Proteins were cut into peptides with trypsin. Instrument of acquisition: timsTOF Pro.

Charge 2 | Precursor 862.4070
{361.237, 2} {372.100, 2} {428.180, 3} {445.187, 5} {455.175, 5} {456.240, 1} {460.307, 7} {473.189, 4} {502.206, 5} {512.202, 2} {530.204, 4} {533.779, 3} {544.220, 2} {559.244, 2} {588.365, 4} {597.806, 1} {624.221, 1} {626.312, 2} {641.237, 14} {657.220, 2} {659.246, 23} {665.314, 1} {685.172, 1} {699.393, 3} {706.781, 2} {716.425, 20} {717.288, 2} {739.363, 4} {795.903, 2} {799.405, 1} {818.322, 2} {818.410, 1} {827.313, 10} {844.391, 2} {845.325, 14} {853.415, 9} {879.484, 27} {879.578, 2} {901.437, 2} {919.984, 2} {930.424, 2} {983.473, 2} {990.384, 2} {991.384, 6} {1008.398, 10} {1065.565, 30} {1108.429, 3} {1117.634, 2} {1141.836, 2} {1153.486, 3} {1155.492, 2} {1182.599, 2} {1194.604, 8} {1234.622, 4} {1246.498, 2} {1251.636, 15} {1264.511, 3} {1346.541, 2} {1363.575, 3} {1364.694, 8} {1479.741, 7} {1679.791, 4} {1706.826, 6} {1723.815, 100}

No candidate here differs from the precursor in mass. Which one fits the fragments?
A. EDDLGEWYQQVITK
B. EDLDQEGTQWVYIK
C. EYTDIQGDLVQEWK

Selected: A, EDDLGEWYQQVITK.

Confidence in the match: 0.99
Ion assignments: 361.24 -> y3+; 445.19 -> a4+; 455.18 -> b4-H2O+; 460.31 -> y4+; 473.19 -> b4+; 512.20 -> b5-H2O+; 530.20 -> b5+; 588.37 -> y5+; 597.81 -> y9++; 626.31 -> y10++; 641.24 -> b6-H2O+; 659.25 -> b6+; 699.39 -> y6-NH3+; 716.43 -> y6+; 827.31 -> b7-H2O+; 845.33 -> b7+; 853.42 -> parent-H2O++; 879.48 -> y7+; 990.38 -> b8-H2O+; 1008.40 -> b8+; 1065.57 -> y8+; 1194.60 -> y9+; 1234.62 -> y10-NH3+; 1246.50 -> b10-H2O+; 1251.64 -> y10+; 1264.51 -> b10+; 1346.54 -> b11-NH3+; 1363.58 -> b11+; 1364.69 -> y11+; 1479.74 -> y12+